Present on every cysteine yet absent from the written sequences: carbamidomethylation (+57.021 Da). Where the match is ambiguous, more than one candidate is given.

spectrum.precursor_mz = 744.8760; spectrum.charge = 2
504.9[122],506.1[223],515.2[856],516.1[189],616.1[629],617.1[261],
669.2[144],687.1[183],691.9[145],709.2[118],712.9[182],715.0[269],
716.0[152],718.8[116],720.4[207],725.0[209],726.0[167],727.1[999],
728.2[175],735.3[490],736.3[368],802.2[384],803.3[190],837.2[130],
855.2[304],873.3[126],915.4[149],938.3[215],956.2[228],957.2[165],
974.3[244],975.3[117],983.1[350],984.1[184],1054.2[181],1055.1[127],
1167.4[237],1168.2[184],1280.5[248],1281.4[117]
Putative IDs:
* AHLLAYETEAASGR [very high, 99%]
Mods: none | Chemical formula: C64H101N19O22 | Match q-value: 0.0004 | Protein: NAD-dependent epimerase/dehydratase domain-containing protein (KP509_11G093700, A0A8T2TRT6) | Order taken from the database: E7-R14
Fragment ions:
504.9[122] "?",506.1[223] "b5",515.2[856] "?",516.1[189] "?",616.1[629] "?",617.1[261] "?",
669.2[144] "b6",687.1[183] "?",691.9[145] "?",709.2[118] "y13++",712.9[182] "?",715.0[269] "?",
716.0[152] "?",718.8[116] "?",720.4[207] "?",725.0[209] "?",726.0[167] "?",727.1[999] "?",
728.2[175] "?",735.3[490] "?",736.3[368] "?",802.2[384] "?",803.3[190] "?",837.2[130] "?",
855.2[304] "?",873.3[126] "?",915.4[149] "?",938.3[215] "?",956.2[228] "?",957.2[165] "?",
974.3[244] "?",975.3[117] "?",983.1[350] "y9",984.1[184] "y9 M+1",1054.2[181] "y10",1055.1[127] "y10 M+1",
1167.4[237] "y11",1168.2[184] "y11 M+1",1280.5[248] "y12",1281.4[117] "y12 M+1"

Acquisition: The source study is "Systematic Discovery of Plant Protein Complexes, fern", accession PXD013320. The material is from Ceratopteris richardii. The sample: run type: fraction series; material: frond extract; extract: native extract, size exclusion chromatography. Peptides were generated by digestion with trypsin. The mass spectrometer was Orbitrap Fusion. Fragment m/z values are accurate only to about 0.5.